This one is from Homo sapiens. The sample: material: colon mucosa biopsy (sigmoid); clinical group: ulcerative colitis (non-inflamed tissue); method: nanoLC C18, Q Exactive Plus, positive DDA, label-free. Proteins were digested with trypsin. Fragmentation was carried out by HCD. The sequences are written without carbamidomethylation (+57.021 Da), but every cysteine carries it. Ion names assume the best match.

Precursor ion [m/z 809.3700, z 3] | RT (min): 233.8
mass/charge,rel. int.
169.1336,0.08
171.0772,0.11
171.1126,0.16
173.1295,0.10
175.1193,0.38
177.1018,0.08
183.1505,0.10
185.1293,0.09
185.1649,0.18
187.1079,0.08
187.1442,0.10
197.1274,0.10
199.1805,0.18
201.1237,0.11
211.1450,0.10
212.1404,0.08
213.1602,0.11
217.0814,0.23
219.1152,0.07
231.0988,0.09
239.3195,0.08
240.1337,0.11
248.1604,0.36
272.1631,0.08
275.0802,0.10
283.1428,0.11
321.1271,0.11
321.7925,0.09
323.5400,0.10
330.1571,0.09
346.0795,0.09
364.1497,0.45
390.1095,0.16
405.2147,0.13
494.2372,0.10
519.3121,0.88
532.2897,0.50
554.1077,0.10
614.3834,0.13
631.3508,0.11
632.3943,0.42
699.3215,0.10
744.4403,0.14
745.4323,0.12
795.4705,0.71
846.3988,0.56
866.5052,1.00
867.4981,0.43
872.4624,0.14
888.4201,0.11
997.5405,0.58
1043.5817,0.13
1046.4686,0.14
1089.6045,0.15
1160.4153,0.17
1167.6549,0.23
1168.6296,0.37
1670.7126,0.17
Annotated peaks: 171.11 = internal GL, 217.08 = b2, 248.16 = y2, 364.15 = b3, 405.21 = internal AYLG, 519.31 = y5, 614.38 = y6-H2O, 632.39 = y6, 795.47 = y7, 866.51 = y8, 997.54 = y9, 1167.65 = y11
Call: TDFYDQCN(deam)DVGLMAYLGTITK
Assignment confidence: 0.50
Alternatives: TDFYDQ(deam)CNDVGLMAYLGTITK (0.30); TDFYDQCNDVGLMAYLGTITK as its M+1 isotope (0.10)
Protein: COP9 signalosome complex subunit 6 (COPS6, Q7L5N1) | Position in protein: 277-297 | Taxon: Homo sapiens | Observed mass: 2425.088 Da